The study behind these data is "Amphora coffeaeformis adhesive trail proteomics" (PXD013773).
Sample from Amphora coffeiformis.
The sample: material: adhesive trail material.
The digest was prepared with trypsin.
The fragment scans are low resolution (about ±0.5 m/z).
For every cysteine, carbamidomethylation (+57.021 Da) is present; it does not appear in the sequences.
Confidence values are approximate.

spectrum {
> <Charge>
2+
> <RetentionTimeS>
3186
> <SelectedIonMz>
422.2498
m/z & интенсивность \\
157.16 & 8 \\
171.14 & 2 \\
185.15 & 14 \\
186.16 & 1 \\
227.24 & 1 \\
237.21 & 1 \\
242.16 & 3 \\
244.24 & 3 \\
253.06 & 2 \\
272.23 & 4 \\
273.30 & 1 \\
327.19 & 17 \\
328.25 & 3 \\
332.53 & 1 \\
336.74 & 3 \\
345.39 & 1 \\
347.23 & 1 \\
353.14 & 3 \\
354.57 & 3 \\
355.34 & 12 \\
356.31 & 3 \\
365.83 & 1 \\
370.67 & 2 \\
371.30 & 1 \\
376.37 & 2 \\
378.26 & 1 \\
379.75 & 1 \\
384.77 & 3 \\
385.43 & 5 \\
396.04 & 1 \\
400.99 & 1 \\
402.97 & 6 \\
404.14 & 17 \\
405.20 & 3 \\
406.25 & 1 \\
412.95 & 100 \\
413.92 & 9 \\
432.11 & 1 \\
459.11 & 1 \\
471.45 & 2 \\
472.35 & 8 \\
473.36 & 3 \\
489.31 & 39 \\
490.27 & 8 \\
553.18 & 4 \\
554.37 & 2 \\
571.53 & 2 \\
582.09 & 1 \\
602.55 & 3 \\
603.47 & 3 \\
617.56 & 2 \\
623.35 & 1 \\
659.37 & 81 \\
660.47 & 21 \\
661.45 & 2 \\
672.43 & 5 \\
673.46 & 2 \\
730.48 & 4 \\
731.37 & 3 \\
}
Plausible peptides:
* LASVSAAPK	fairly high, 90%
Chemical formula: C37H66N10O12; Calculated monoisotopic mass: 842.4862 Da; Precursor error: -1.3 ppm; Explained intensity: 53%; Bonds covered: 3 of 8; Neutral mass: 842.485 Da
Annotated peaks:
precursor-H2O++ 412.95
y7 659.37
y7 13C 660.47
b2 185.15
a2 157.16
y8 730.48
b3 272.23
y8 13C 731.37